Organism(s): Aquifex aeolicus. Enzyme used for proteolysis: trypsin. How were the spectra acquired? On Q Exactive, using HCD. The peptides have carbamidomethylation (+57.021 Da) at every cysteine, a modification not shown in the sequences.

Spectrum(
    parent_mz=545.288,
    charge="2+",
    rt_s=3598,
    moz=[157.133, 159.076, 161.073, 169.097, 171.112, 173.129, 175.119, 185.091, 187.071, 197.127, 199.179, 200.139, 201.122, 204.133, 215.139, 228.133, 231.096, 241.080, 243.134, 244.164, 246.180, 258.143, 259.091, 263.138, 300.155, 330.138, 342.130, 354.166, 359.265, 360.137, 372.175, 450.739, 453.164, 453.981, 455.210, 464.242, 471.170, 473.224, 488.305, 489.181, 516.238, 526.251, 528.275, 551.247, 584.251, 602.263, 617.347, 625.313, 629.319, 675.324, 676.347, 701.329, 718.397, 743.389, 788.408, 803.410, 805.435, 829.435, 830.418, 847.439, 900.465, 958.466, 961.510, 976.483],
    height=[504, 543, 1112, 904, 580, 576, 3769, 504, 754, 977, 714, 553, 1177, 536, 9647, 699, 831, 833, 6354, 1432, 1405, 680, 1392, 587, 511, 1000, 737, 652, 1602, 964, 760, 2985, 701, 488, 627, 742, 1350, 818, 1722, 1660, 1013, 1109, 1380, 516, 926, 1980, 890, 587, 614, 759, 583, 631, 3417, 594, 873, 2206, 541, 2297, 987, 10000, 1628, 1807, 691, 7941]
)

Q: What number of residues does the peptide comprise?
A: Peptide length = 9 residues.

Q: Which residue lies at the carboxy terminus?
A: The residue is lysine (K).

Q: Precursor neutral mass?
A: The neutral mass is 1088.561 Da, from (m/z − 1.00728) × 2.

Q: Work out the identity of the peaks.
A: {"246.180": "y2 +VK", "359.265": "y3 +L", "488.305": "y4 +E", "617.347": "y5 +E", "718.397": "y6 +T", "847.439": "y7 +E", "976.483": "y8 +E", "243.134": "b2 +IE", "372.175": "b3 +E", "473.224": "b4 +T", "602.263": "b5 +E", "829.435": "y7-H2O", "830.418": "y7-NH3", "958.466": "y8-H2O", "354.166": "b3-H2O", "455.210": "b4-H2O", "584.251": "b5-H2O", "215.139": "a2", "231.096": "internal-ET", "241.080": "internal-EE-H2O", "259.091": "internal-EE", "342.130": "internal-EET-H2O", "360.137": "internal-EET", "489.181": "internal-EETE"}

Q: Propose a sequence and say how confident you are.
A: IEETEELVK
Match confidence: 0.99

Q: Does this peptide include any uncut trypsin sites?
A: It has none.